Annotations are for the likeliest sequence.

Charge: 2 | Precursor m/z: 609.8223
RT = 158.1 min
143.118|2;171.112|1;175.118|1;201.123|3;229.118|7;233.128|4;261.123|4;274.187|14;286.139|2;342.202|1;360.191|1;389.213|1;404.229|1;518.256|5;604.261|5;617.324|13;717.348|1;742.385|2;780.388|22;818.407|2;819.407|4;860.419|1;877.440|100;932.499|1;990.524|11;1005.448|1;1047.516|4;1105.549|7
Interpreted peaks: y1+ +R at 175.118, y2+ +V at 274.187, y3+ +D at 389.213, y4+ +E at 518.256, y5+ +V at 617.324, y6+ +Y at 780.388, y7+ +P at 877.440, y8+ +L at 990.524, y9+ +D at 1105.549, b2+ +LD at 229.118, b3+ +L at 342.202, y7-NH3+ at 860.419, a2+ at 201.123, internal-PY-CO at 233.128, internal-PY at 261.123, internal-PYV at 360.191, internal-PYVED at 604.261
Proposed peptide: LDLPYVEDVR
P(correct): 99%
Alternative assignments: none
Theoretical neutral mass: 1217.6292 Da; Precursor mass error: +0.7 ppm; Share of listed intensity explained: 90%; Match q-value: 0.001; Taxon: Schaalia odontolytica; Measured neutral mass: 1217.630 Da

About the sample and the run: The sample derives from Schaalia odontolytica. The study asks how association with the ultrasmall epibiont Saccharibacteria (TM7) changes its host bacterium Schaalia odontolytica XH001 and its ability to induce periodontal inflammation. Cell wall proteomes of XH001 cultures with and without the TM7 epibiont (5 biological replicates each) were compared by nanoLC-MS/MS. Sample details: material: cell wall; medium: brain heart infusion (BHI) broth; time: 24 h growth; extract: mutanolysin-released cell wall proteins. The sample was digested using trypsin. Analysis was carried out on Orbitrap Fusion.